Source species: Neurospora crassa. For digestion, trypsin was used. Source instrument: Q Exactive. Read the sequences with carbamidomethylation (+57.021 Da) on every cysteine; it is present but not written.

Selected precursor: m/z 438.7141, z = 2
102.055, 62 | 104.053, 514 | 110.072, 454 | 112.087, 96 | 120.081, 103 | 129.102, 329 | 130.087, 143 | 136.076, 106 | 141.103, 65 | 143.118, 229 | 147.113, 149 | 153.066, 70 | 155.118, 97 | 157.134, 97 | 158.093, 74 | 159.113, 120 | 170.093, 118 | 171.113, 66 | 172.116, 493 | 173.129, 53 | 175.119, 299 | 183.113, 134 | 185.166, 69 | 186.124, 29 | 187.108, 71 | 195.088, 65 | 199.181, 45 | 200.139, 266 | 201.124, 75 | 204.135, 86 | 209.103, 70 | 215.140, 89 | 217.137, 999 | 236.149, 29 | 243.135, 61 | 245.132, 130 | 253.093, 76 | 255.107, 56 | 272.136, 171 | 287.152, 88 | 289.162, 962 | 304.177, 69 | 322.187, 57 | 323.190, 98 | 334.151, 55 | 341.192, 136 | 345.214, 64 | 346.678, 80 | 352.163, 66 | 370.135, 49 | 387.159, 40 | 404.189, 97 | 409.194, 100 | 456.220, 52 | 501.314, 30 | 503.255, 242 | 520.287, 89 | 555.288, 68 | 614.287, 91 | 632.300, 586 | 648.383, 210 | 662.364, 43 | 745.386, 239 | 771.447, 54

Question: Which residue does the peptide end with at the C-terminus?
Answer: Arginine, written R.

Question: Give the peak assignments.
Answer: 102.055 imm E, 104.053 imm M, 112.087 imm R-NH3, 158.093 y1-NH3, 175.119 y1, 215.140 int. LE-CO, 217.137 a2, 243.135 int. LE, 245.132 b2, 272.136 y2-NH3, 289.162 y2, 387.159 y3-NH3, 404.189 y3, 503.255 y4, 614.287 y5-H2O, 632.300 y5, 745.386 y6

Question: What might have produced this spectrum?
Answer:
1) MLEVDNR [almost certain]

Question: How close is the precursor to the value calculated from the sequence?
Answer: Since the calculated m/z is 438.7158, the error works out to -3.9 ppm.